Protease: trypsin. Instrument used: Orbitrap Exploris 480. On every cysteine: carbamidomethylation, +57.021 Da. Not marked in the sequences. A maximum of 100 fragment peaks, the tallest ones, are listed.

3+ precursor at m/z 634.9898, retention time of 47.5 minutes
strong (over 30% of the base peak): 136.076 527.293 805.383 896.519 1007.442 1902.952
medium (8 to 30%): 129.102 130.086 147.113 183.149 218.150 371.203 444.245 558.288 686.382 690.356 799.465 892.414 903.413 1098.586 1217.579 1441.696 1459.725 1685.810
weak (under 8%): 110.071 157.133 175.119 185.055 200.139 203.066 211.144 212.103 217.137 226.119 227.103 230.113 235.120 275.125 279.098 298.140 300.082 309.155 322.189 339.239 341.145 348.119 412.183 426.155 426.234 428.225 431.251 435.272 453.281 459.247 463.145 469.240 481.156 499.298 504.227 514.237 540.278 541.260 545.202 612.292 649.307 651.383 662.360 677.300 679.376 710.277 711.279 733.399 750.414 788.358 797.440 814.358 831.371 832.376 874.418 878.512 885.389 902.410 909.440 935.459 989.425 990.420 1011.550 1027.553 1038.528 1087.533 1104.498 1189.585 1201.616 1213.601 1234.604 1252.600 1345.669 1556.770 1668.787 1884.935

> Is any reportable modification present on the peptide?
No reportable modification.

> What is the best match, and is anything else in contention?
- RVDGVYDSDPLKNPEAK, 99%

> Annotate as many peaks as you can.
y1-H2O at 129.102; y1-NH3 at 130.086; immonium Y at 136.076; y1 at 147.113; internal-PL-CO at 183.149; internal-DS-H2O at 185.055; y2-H2O at 200.139; internal-DS at 203.066; internal-PL at 211.144; internal-NP at 212.103; y2 at 218.150; internal-PE at 227.103; internal-YD at 279.098; internal-PEA at 298.140; internal-PLK at 339.239; internal-NPE at 341.145; b3 at 371.203; internal-NPEA at 412.183; y4-H2O at 426.234; b4 at 428.225; y4 at 444.245; internal-PLKN at 453.281; internal-KNPE at 469.240; internal-YDSD at 481.156; a5 at 499.298; b9²⁺ at 504.227; b5 at 527.293; y5-H2O at 540.278; y5-NH3 at 541.260; y5 at 558.288; a6 at 662.360; internal-PLKNPE at 679.376; y6 at 686.382; b6 at 690.356; b7-NH3 at 788.358; y7 at 799.465; b7 at 805.383; y8-H2O at 878.512; b8 at 892.414; y8 at 896.519; b9-H2O at 989.425; b9-NH3 at 990.420; b9 at 1007.442; y9 at 1011.550; y10 at 1098.586; b10 at 1104.498; a11 at 1189.585; y11 at 1213.601; b11 at 1217.579; b12 at 1345.669; b13-H2O at 1441.696; b13 at 1459.725; b14 at 1556.770; b15-NH3 at 1668.787; b15 at 1685.810; p at 1902.952

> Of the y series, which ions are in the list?
y1, y2, y4, y5, y6, y7, y8, y9, y10 and y11.

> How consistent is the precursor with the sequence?
The calculated value is m/z 634.9900, and the resulting error is -0.4 ppm.

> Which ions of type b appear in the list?
b3, b4, b5, b6, b7, b8, b9, b10, b11, b12, b13, b14 and b15.

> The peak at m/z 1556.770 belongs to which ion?
m/z 1556.770, ion b14, the first 14 residues (RVDGVYDSDPLKNP), charge 1+.